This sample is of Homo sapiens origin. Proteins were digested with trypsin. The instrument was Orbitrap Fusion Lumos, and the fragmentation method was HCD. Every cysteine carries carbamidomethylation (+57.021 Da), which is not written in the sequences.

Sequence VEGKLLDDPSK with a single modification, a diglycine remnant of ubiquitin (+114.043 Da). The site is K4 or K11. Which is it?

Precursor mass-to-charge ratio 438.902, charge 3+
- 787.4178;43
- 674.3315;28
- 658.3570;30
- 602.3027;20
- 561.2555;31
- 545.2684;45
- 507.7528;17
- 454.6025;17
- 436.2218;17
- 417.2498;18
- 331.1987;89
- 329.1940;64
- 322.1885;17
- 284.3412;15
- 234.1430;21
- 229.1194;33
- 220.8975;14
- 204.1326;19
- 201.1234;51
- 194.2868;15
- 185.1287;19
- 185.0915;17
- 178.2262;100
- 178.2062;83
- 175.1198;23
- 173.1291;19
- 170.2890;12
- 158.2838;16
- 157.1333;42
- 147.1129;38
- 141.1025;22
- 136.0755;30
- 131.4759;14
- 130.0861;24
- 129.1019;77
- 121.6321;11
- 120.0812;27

VEGK[GG]LLDDPSK, modified at K4. ion(s): y1+ at 147.1129, y3+ at 331.1987 and y7+ at 787.4178 | fits: K4 | does not fit: K11.

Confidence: high, 99%
Annotated peaks:
- 129.1019: y1-H2O+
- 130.0861: y1-NH3+
- 147.1129: y1+
- 201.1234: a2+
- 229.1194: b2+
- 234.1430: y2+
- 331.1987: y3+
- 561.2555: y5+
- 674.3315: y6+
- 787.4178: y7+